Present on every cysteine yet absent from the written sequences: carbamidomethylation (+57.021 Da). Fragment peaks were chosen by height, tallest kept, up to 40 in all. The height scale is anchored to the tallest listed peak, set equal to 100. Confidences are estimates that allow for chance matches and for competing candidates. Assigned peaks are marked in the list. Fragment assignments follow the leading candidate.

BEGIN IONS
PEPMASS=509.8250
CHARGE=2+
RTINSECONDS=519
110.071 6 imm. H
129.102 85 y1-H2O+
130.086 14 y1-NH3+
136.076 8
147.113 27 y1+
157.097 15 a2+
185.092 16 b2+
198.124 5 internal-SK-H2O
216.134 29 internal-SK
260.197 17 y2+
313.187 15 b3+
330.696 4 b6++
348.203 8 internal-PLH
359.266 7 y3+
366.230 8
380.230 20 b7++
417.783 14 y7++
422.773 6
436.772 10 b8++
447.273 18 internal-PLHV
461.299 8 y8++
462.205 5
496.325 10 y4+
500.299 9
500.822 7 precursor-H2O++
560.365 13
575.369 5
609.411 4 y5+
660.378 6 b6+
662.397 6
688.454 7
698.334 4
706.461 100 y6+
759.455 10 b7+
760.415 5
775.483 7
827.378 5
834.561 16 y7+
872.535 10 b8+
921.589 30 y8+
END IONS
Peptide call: PSKPLHVIK, probability 99%
Modifications: none; Chemical formula: C48H83N13O11; Precursor error: +1.9 ppm; Share of listed intensity explained: 85%; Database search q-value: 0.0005; Protein: WD repeat-containing protein 1 (WDR1, O75083); Protein's organism: Homo sapiens; Measured neutral mass: 1017.635 Da; Peptide ends: one end was not made by the enzyme; Residues the ladder does not order: none

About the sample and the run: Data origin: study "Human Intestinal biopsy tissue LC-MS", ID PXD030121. Taxon: Homo sapiens. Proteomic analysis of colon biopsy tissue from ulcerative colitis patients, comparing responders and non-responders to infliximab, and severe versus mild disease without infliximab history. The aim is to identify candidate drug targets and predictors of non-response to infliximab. Conditions of this sample: material: colon biopsy tissue; clinical group: severe ulcerative colitis; treatment: none (no infliximab history). The peptides result from digestion with trypsin. Fragmentation was carried out by HCD, with Orbitrap Exploris 480 as the instrument.